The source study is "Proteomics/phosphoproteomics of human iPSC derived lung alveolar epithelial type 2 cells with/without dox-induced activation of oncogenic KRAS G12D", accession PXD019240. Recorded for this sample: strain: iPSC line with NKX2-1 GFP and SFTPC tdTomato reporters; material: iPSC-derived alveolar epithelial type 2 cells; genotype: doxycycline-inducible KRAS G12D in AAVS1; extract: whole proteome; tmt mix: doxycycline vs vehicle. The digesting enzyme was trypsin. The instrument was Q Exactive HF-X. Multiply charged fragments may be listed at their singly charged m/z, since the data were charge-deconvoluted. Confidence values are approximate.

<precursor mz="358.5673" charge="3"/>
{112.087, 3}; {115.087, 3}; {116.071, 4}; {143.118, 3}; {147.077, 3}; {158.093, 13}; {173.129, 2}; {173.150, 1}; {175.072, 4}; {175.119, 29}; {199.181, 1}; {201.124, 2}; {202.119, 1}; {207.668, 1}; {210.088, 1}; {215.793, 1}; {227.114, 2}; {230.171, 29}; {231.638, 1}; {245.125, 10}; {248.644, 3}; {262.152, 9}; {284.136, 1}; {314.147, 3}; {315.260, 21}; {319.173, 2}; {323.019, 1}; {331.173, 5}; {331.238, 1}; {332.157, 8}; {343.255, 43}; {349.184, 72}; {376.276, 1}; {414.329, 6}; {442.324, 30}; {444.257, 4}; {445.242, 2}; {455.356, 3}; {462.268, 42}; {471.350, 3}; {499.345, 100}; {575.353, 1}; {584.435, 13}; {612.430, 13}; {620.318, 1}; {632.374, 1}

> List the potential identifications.
[+229.1629]-LVGIISSR [almost certain, 99%]

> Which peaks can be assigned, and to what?
immonium R-NH3 (112.087) | SS-CO internal (147.077) | y1-NH3+ (158.093) | IS-CO internal (173.129) | SS internal (175.072) | y1+ (175.119) | IS internal (201.124) | tag ion (230.171) | y4++ (231.638) | y2-NH3+ (245.125) | y2+ (262.152) | a1+ (315.260) | y3-H2O+ (331.173) | y3-NH3+ (332.157) | b1+ (343.255) | y3+ (349.184) | a2+ (414.329) | b2+ (442.324) | y4-H2O+ (444.257) | y4-NH3+ (445.242) | y4+ (462.268) | a3+ (471.350) | b3+ (499.345) | y5+ (575.353) | a4+ (584.435) | b4+ (612.430) | y6+ (632.374)

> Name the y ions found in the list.
y1, y2, y3, y4, y5 and y6.